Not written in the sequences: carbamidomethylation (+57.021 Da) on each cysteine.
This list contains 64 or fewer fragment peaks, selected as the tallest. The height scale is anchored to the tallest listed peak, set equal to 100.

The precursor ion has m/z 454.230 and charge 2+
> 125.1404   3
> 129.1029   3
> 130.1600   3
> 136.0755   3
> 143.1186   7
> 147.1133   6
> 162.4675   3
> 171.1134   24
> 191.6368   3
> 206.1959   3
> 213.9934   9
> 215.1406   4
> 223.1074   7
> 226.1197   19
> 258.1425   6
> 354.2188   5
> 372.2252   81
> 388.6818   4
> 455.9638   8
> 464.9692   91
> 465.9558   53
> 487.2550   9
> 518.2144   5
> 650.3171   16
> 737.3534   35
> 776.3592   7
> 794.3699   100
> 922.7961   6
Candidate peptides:
#1 LGSYDPQK	99%
Elemental formula: C40H62N10O14
Backbone bonds with an ion: 6 of 7
Protein match: Low molecular weight phosphotyrosine protein phosphatase (ACP1, P24666)
Fragment annotation: 147.11 is y1 | 372.23 is y3 | 487.26 is y4 | 650.32 is y5 | 737.35 is y6 | 794.37 is y7 | 171.11 is b2 | 258.14 is b3 | 129.10 is y1-H2O | 776.36 is y7-H2O | 388.68 is y7-H2O²⁺ | 143.12 is a2 | 226.12 is int(PQ) | 136.08 is immonium Y

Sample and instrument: Source species: Homo sapiens. The data were collected using HCD fragmentation.